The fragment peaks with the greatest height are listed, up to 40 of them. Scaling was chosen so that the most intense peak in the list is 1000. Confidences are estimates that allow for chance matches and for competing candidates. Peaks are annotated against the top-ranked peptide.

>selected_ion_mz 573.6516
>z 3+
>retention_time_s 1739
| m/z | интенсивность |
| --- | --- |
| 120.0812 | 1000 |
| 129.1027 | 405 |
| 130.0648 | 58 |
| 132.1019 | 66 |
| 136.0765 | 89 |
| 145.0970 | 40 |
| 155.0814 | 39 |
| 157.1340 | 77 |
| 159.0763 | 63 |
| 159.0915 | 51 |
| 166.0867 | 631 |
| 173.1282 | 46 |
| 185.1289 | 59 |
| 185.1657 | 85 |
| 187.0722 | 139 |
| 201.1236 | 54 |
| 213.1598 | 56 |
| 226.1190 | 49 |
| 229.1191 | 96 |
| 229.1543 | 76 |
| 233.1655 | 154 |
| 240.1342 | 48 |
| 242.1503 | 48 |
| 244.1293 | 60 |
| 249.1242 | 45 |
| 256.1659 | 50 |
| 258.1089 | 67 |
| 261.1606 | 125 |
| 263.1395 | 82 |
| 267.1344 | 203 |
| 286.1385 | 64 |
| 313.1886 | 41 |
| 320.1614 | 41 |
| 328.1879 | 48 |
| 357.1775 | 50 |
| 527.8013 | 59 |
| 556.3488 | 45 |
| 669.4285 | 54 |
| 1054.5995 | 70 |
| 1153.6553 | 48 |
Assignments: 120.0812: imm F | 166.0867: y1 | 267.1344: y2 | 187.0722: int. GE | 229.1191: int. EV | 185.1657: int. VI-CO | 157.1340: int. IA-CO | 1054.5995: b10 | 258.1089: int. AGE | 286.1385: int. GEV | 159.0763: int. GE-CO | 244.1293: b2 | 527.8013: b10^2 | 185.1289: int. IA | 213.1598: int. VI | 669.4285: b6 | 201.1236: int. EV-CO | 357.1775: int. AGEV | 226.1190: b2-H2O | 242.1503: int. LQ | 328.1879: int. VID | 1153.6553: b11 | 556.3488: b5 | 249.1242: y2-H2O | 320.1614: y3-H2O | 313.1886: int. ALQ
Shortlist:
1) KDKIALQAGEVIDATF (very likely)
Modifications: none
Mass error: +4.6 ppm
Share of listed intensity explained: 71%
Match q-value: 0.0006
Source protein: Isocitrate dehydrogenase [NADP] (idh, A0A0K2G8E9)
Protein positions: 212-227
Taxon: Nitrospira moscoviensis

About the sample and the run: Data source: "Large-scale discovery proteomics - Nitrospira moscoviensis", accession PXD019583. Source species: Nitrospira moscoviensis. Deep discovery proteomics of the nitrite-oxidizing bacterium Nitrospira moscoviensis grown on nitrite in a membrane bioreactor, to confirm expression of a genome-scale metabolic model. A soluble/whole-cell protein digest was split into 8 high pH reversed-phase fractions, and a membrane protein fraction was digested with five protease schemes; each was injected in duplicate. The sample: strain: M-1; genome: NZ_CP011801.1; material: cells; medium: NOB mineral salts medium with nitrite; setting: membrane bioreactor, steady state; extract: membrane protein fraction (DDM solubilised). The enzyme used for digestion was chymotrypsin. Measurements were performed with Q Exactive as the instrument.